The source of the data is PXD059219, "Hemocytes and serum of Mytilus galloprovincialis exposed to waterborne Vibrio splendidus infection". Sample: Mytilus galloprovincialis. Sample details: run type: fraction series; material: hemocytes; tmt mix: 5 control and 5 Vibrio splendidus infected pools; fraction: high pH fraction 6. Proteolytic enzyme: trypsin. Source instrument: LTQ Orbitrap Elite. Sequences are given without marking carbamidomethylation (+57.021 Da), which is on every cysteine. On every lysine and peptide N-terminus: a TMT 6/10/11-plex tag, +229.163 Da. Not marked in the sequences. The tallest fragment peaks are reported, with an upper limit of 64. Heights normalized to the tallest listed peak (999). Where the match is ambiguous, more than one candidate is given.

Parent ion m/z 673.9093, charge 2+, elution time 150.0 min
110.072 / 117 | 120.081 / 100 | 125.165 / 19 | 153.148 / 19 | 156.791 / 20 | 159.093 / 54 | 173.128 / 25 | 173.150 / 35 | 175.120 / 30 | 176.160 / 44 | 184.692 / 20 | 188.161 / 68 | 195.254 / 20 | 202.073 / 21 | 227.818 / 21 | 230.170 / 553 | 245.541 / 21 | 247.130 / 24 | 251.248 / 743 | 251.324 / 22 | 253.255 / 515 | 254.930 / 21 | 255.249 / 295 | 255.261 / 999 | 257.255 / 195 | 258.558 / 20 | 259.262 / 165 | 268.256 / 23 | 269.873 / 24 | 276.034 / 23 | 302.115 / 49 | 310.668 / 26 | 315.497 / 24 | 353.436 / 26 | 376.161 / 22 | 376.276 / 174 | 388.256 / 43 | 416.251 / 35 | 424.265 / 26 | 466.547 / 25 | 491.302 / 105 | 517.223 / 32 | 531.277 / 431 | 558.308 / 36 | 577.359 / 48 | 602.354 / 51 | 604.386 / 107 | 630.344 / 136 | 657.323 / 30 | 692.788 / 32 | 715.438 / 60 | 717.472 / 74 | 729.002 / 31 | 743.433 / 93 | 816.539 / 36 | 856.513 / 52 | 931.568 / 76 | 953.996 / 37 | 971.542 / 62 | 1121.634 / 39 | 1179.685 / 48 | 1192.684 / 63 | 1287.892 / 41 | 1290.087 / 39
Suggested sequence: WDVLIDK (high, 99%)
Mods: only the fixed ones
Molecular formula: C58[13C]8H105N11[15N]2O16
Theoretical neutral mass: 1345.8011 Da
Precursor error: +2.2 ppm
Explained intensity: 33%
Bonds covered: 6 of 6
Fragment ions: immonium W at 159.093, intact tag at 230.170, y1 at 376.276, a1 at 388.256, b1 at 416.251, y2 at 491.302, b2 at 531.277, a3 at 602.354, y3 at 604.386, b3 at 630.344, a4 at 715.438, y4 at 717.472, b4 at 743.433, y5 at 816.539, b5 at 856.513, y6 at 931.568, b6 at 971.542